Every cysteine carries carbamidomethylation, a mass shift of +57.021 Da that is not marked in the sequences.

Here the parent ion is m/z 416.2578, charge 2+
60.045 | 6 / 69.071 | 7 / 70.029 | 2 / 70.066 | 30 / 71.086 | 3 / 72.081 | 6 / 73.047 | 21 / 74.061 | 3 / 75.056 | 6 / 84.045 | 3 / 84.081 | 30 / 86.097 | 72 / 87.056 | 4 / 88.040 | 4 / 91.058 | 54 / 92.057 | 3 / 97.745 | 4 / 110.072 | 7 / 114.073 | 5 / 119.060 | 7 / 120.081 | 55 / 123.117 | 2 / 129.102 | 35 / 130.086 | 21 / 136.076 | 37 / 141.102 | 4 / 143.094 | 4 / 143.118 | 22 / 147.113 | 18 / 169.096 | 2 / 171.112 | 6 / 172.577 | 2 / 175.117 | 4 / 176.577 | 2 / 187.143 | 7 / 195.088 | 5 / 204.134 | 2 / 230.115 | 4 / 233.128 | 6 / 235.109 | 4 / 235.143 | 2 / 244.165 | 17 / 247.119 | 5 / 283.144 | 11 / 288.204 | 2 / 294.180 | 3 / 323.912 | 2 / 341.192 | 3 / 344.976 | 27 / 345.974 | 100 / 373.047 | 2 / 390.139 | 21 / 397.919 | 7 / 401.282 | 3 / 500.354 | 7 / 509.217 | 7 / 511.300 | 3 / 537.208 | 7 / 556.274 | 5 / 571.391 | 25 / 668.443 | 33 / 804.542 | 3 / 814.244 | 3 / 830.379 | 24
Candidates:
  YPAVLIR - 0.99
Formula: C40H66N10O9 | Calculated mass: 830.5014 Da | Precursor error: -0.5 ppm | Intensity explained: 27% | Bonds covered: 6 of 6 | Protein match: prolyl oligopeptidase (SAMN05444388_102614, A0A1M5JMP6) | Precursor neutral mass: 830.501 Da | Stretches of unproven order: none
Fragment ions:
70.066 Imm-P
72.081 Imm-V
86.097 Imm-L/I
136.076 Imm-Y
175.117 y(1)+
233.128 a(2)+
288.204 y(2)+
401.282 y(3)+
500.354 y(4)+
571.391 y(5)+
668.443 y(6)+

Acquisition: Sampled organism(s): Flavobacterium johnsoniae. Sample conditions: strain: CJ1827 (streptomycin-resistant derivative of ATCC 17061); material: cell lysate; medium: Casitone Yeast Extract (CYE); extract: anti-GFP co-immunoprecipitation after DSSO cross-linking. Digestion protease: trypsin. Acquisition was done on Q Exactive Plus. Multiply charged fragments may be listed at their singly charged m/z, since the data were charge-deconvoluted.